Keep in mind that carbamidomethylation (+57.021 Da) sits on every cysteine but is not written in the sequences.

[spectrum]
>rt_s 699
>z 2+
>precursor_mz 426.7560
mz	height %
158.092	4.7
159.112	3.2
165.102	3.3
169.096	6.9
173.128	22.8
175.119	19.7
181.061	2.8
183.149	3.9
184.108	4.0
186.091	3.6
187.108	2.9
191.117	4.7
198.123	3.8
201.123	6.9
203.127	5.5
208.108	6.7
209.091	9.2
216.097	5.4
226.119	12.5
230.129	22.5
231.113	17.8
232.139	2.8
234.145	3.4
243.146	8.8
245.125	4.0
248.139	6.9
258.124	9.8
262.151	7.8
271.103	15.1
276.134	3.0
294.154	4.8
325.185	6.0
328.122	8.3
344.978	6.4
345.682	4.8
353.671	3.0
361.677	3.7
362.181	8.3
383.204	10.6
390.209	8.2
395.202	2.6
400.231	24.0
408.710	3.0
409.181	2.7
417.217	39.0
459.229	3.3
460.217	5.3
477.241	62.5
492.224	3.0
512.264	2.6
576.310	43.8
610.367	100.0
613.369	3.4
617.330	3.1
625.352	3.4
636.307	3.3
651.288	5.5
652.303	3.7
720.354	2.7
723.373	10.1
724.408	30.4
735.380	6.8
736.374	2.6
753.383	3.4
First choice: KNPIPQR
P(correct): 80%
Runners-up: other 20%
Observed mass: 851.497 Da
Peak labels:
- 610.37: y5
- 724.41: y6
- 400.23: y3
- 175.12: y1
- 226.12: b2-NH3
- 383.20: y3-NH3
- 243.15: b2
- 325.19: internal NPI
- 158.09: y1-NH3

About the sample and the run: Sample: Nicotiana benthamiana. Recorded for this sample: material: leaf; treatment: biotin labelling; time: 30 min; extract: streptavidin enrichment of biotinylated proteins. The proteins had been digested by trypsin. MS instrument: Q Exactive | fragmentation: HCD.